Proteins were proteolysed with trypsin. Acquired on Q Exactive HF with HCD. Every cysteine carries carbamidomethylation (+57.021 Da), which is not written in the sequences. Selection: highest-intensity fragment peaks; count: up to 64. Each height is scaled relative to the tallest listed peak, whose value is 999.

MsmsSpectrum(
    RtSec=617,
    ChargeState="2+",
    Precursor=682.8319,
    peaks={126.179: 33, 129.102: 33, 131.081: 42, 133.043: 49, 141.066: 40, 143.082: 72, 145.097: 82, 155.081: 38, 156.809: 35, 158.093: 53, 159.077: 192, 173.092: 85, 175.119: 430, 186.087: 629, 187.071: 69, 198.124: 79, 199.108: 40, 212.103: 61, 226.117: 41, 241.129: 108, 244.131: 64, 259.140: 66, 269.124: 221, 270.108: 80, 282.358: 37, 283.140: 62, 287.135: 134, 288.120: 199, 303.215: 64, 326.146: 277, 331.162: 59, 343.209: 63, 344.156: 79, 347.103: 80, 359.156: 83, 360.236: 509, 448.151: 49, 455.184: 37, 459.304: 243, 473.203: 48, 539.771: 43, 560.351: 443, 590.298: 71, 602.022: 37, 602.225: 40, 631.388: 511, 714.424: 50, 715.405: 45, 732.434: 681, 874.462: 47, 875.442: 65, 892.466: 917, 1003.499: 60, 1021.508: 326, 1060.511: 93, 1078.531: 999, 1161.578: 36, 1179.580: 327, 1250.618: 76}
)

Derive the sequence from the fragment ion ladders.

The 2+ precursor at m/z 682.8319 corresponds to a neutral mass of 1363.649 Da.

We read the y series from the C-terminus, starting from water plus a proton (19.018):
y1 175.119: +156.101 = R
y2 303.215: +128.096 = K
y3 360.236: +57.021 = G
y4 459.304: +99.068 = V
y5 560.351: +101.047 = T
y6 631.388: +71.037 = A
y7 732.434: +101.046 = T
y8 892.466: +160.032 = C(+57.02)
y9 1021.508: +129.042 = E
y10 1078.531: +57.023 = G
y11 1179.580: +101.049 = T
y12 1250.618: +71.038 = A
Step from the last y ion to MH+: 114.04 = maybe N, or G + G

b ladder from the N-terminus, baseline proton = 1.007:
b2 186.087: +185.080 = a gap (could be A + N, or G + Q, in either order)
b3 287.135: +101.048 = T
b4 344.156: +57.021 = G
b5 473.203: +129.047 = E

So far the sequence reads <114.04>ATGECTATVGKR, with masses in place of the unread parts.

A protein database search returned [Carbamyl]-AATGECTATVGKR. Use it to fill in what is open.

- [Carbamyl]-A: calculated 114.043, observed 114.04
The whole peptide comes to 1363.651 Da, against 1363.649 measured.

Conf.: probable, 90%
Fragment annotation: 175.119 y1 +R, 303.215 y2 +K, 360.236 y3 +G, 459.304 y4 +V, 560.351 y5 +T, 631.388 y6 +A, 732.434 y7 +T, 892.466 y8 +C, 1021.508 y9 +E, 1078.531 y10 +G, 539.771 y10++, 1179.580 y11 +T, 590.298 y11++, 1250.618 y12 +A, 186.087 b2 +[Carbamyl]-AA, 287.135 b3 +T, 344.156 b4 +G, 473.203 b5 +E, 343.209 y3-NH3, 714.424 y7-H2O, 715.405 y7-NH3, 874.462 y8-H2O, 875.442 y8-NH3, 1003.499 y9-H2O, 1060.511 y10-H2O, 1161.578 y11-H2O, 269.124 b3-H2O, 326.146 b4-H2O, 455.184 b5-H2O, 158.093 a2, 259.140 a3, 131.081 internal TG-CO, 141.066 internal TG-H2O, 145.097 internal AT-CO, 155.081 internal AT-H2O, 159.077 internal TG, 173.092 internal AT, 187.071 internal GE, 270.108 internal TGE-H2O, 288.120 internal TGE, 347.103 internal GEC, 359.156 internal ATGE, 448.151 internal TGEC, 133.043 imm C(cam)